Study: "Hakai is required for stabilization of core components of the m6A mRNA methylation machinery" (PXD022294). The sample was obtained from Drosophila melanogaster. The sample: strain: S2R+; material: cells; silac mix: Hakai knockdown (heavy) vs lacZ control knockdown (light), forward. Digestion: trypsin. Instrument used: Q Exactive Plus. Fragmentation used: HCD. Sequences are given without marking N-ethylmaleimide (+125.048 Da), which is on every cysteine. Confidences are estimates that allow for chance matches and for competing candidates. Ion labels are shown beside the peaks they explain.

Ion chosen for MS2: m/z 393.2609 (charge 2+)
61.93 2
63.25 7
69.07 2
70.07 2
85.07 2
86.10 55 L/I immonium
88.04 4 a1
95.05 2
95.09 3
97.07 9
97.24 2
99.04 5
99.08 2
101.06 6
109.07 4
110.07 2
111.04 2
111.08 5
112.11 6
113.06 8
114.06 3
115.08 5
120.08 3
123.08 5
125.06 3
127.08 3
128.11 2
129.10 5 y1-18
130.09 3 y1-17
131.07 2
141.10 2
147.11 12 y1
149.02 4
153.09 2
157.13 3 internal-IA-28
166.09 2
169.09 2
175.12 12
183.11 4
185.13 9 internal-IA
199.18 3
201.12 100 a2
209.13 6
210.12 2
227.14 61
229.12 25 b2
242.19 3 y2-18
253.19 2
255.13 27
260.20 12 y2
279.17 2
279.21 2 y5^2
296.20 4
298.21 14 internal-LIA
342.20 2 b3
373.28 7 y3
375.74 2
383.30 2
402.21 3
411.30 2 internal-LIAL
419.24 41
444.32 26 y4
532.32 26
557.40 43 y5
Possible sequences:
1. DLIALLK - 0.95
Modified residues: none
Elemental formula: C37H68N8O10
Calculated monoisotopic mass: 784.5058 Da
Precursor error: +1.8 ppm
Share of listed intensity explained: 52%
Cleavages seen: 5 of 6
Measured neutral mass: 784.507 Da
Order not shown by the fragments: D1-L2